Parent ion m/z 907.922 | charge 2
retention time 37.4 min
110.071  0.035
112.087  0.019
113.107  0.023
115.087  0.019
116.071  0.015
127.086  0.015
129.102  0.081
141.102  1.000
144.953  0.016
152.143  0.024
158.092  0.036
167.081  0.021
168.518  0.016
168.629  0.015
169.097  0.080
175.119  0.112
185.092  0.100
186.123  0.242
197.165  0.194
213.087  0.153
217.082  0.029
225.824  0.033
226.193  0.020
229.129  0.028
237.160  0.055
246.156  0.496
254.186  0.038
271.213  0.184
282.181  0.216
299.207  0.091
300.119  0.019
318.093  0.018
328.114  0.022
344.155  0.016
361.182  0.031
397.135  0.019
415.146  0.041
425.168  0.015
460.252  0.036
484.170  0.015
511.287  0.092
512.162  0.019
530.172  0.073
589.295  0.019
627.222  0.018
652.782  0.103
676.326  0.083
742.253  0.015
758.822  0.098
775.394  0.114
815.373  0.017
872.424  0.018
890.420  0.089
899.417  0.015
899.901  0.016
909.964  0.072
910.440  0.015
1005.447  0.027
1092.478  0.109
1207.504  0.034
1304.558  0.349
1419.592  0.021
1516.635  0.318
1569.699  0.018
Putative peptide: [+57.0215]-KIPDPDSDDVSEVDAR
Confidence: 0.50
Not ruled out: K[+57.0215]IPDPDSDDVSEVDAR - 0.35
Localization is not certain.
Protein match: SWI/SNF-related matrix-associated actin-dependent regulator of chromatin subfamily A member 4 (SMARCA4, P51532); Protein positions: 689-704; Protein's organism: Homo sapiens; Neutral mass: 1813.829 Da
Annotation (first sequence):
110.071  0.035 unassigned
112.087  0.019 imm. R-NH3
113.107  0.023 unassigned
115.087  0.019 unassigned
116.071  0.015 unassigned
127.086  0.015 unassigned
129.102  0.081 unassigned
141.102  1.000 unassigned
144.953  0.016 unassigned
152.143  0.024 unassigned
158.092  0.036 y1-NH3
167.081  0.021 unassigned
168.518  0.016 unassigned
168.629  0.015 unassigned
169.097  0.080 unassigned
175.119  0.112 y1
185.092  0.100 int. PD-CO
186.123  0.242 b1
197.165  0.194 unassigned
213.087  0.153 int. PD
217.082  0.029 int. SE
225.824  0.033 unassigned
226.193  0.020 unassigned
229.129  0.028 y2-NH3
237.160  0.055 unassigned
246.156  0.496 y2
254.186  0.038 unassigned
271.213  0.184 a2
282.181  0.216 b2-NH3
299.207  0.091 b2
300.119  0.019 int. PDS
318.093  0.018 int. DSD
328.114  0.022 int. DPD
344.155  0.016 y3-NH3
361.182  0.031 y3
397.135  0.019 unassigned
415.146  0.041 int. DPDS
425.168  0.015 int. PDPD
460.252  0.036 y4
484.170  0.015 unassigned
511.287  0.092 b4
512.162  0.019 unassigned
530.172  0.073 int. PDSDD
589.295  0.019 y5
627.222  0.018 int. PDPDSD
652.782  0.103 y12^2+
676.326  0.083 y6
742.253  0.015 unassigned
758.822  0.098 y14^2+
775.394  0.114 y7
815.373  0.017 unassigned
872.424  0.018 unassigned
890.420  0.089 y8
899.417  0.015 parent-NH3^2+
899.901  0.016 unassigned
909.964  0.072 unassigned
910.440  0.015 unassigned
1005.447  0.027 y9
1092.478  0.109 y10
1207.504  0.034 y11
1304.558  0.349 y12
1419.592  0.021 y13
1516.635  0.318 y14
1569.699  0.018 b14

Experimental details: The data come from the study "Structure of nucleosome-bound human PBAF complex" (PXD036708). The sample under study is from Homo sapiens. The sample: strain: Expi293F; material: purified recombinant PBAF complex bound to acetylated nucleosome; treatment: DSS cross-linking with ADP-BeF3. Proteins were proteolysed with trypsin. The instrument was Q Exactive, and the fragmentation method was HCD.